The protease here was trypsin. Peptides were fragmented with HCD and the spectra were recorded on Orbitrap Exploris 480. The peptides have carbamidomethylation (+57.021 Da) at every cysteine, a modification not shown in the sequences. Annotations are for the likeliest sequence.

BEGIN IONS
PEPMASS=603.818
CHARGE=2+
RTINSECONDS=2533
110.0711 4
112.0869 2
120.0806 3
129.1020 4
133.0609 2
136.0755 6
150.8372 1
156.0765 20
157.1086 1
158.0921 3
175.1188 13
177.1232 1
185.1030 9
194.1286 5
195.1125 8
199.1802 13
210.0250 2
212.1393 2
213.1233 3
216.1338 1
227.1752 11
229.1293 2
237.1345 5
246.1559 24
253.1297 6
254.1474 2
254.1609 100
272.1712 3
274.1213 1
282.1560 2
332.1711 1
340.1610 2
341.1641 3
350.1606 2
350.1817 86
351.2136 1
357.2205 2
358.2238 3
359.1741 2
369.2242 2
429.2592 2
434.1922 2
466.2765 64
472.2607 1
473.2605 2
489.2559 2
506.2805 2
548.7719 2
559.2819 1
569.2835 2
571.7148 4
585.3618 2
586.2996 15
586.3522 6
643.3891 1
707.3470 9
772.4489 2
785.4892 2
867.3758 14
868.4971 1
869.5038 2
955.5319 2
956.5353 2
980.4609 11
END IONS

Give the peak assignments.
- 175.1188: y1
- 272.1712: y2
- 707.3470: y7
- 867.3758: y8
- 434.1922: y8(2+)
- 980.4609: y9
- 227.1752: b2
- 157.1086: y1-18
- 158.0921: y1-17
- 254.1609: y2-18
- 199.1802: a2
- 112.0869: immonium R-17
- 136.0755: immonium Y

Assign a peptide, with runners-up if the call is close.
LIICGGSAYPR - 98%

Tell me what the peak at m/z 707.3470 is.
The signal at m/z 707.3470 corresponds to y7, namely the last 7 residues (GGSAYPR), charge 1+.